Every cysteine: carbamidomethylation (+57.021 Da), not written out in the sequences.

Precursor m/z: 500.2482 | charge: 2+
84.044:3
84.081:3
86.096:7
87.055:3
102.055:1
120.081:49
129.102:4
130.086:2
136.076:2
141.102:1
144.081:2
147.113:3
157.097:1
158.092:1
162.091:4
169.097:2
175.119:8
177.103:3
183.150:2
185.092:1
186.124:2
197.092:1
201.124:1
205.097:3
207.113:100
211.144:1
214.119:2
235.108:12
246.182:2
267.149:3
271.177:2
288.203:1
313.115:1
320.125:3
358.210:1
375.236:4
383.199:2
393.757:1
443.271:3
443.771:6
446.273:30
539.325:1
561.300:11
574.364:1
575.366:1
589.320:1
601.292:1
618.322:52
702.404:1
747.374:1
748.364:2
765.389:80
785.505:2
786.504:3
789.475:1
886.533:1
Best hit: SFFGDASIR [0.99]
Bonds covered: 7 of 8
Measured neutral mass: 998.482 Da
Order not fixed by the main ion series: S1-F2
Fragment annotation:
84.044:3 unknown
84.081:3 unknown
86.096:7 immonium L/I
87.055:3 unknown
102.055:1 unknown
120.081:49 immonium F
129.102:4 unknown
130.086:2 unknown
136.076:2 unknown
141.102:1 unknown
144.081:2 unknown
147.113:3 unknown
157.097:1 unknown
158.092:1 y1-NH3
162.091:4 unknown
169.097:2 unknown
175.119:8 y1
177.103:3 int(FG-CO)
183.150:2 unknown
185.092:1 unknown
186.124:2 unknown
197.092:1 unknown
201.124:1 int(SI)
205.097:3 int(FG)
207.113:100 a2
211.144:1 unknown
214.119:2 unknown
235.108:12 b2
246.182:2 unknown
267.149:3 unknown
271.177:2 y2-NH3
288.203:1 y2
313.115:1 unknown
320.125:3 int(FGD)
358.210:1 y3-NH3
375.236:4 y3
383.199:2 y7 2+
393.757:1 unknown
443.271:3 unknown
443.771:6 unknown
446.273:30 y4
539.325:1 unknown
561.300:11 y5
574.364:1 unknown
575.366:1 unknown
589.320:1 unknown
601.292:1 y6-NH3
618.322:52 y6
702.404:1 unknown
747.374:1 y7-H2O
748.364:2 y7-NH3
765.389:80 y7
785.505:2 unknown
786.504:3 unknown
789.475:1 unknown
886.533:1 unknown

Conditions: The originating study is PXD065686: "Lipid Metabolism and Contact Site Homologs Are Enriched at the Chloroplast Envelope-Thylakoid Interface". Taxon: Lathyrus oleraceus. Sample details: material: chloroplast membrane fraction; extract: sucrose gradient membrane fraction, in-gel tryptic digest. The digestion used trypsin. Instrument of acquisition: Orbitrap Eclipse.